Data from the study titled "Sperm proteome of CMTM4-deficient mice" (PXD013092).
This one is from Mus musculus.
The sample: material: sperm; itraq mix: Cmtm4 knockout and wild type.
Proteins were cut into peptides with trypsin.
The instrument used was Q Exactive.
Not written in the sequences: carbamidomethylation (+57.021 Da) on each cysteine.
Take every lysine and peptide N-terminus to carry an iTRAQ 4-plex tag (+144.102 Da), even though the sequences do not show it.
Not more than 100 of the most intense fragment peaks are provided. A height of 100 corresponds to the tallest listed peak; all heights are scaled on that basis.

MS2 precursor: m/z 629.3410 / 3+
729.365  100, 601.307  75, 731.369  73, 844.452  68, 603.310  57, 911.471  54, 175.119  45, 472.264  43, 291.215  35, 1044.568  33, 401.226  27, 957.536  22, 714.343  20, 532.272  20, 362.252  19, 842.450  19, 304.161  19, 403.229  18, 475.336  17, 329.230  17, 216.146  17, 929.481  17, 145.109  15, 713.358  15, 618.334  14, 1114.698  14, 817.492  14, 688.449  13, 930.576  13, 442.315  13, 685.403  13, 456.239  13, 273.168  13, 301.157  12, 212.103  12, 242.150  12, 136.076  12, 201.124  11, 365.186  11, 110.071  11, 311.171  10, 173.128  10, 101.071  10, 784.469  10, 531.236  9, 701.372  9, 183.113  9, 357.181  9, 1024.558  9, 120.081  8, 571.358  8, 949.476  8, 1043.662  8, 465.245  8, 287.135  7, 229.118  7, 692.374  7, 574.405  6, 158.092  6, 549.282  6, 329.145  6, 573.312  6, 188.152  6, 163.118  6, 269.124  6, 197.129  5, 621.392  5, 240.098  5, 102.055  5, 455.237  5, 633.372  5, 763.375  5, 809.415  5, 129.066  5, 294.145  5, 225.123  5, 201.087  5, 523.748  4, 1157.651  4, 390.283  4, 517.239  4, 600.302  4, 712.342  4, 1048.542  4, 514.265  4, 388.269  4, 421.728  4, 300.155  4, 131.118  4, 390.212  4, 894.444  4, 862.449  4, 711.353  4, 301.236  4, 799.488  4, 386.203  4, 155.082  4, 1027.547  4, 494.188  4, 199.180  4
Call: QQAEQISILQAEVER
Confidence: very high
Elemental formula: C77[13C]3H136N23[15N]O28; Precursor mass error: -0.8 ppm; Explained intensity: 65%; Bonds covered: 14 of 14; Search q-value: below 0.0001; Source protein: Cilia- and flagella-associated protein 43 (Cfap43, E9Q7R9); Protein positions: 1656-1670; Order not fixed by the main ion series: none
Ion assignments: 175.119 [y_1]; 304.161 [y_2]; 403.229 [y_3]; 532.272 [y_4]; 603.310 [y_5]; 731.369 [y_6]; 844.452 [y_7]; 957.536 [y_8]; 1044.568 [y_9]; 1157.651 [y_10]; 273.168 [b_1]; 401.226 [b_2]; 472.264 [b_3]; 601.307 [b_4]; 729.365 [b_5]; 842.450 [b_6]; 929.481 [b_7]; 158.092 [y_1-NH3]; 287.135 [y_2-NH3]; 386.203 [y_3-NH3]; 514.265 [y_4-H2O]; 713.358 [y_6-H2O]; 714.343 [y_6-NH3]; 357.181 [y_6-H2O^2+]; 1027.547 [y_9-NH3]; 455.237 [b_3-NH3]; 711.353 [b_5-H2O]; 712.342 [b_5-NH3]; 911.471 [b_7-H2O]; 1024.558 [b_8-H2O]; 573.312 [a_4]; 701.372 [a_5]; 173.128 [internal-IS-CO]; 183.113 [internal-IS-H2O]; 201.087 [internal-AE]; 201.124 [internal-IS]; 229.118 [internal-EV]; 242.150 [internal-QI]; 300.155 [internal-AEV]; 329.145 [internal-QAE]; 101.071 [imm(Q)]; 102.055 [imm(E)]; 145.109 [tag ion]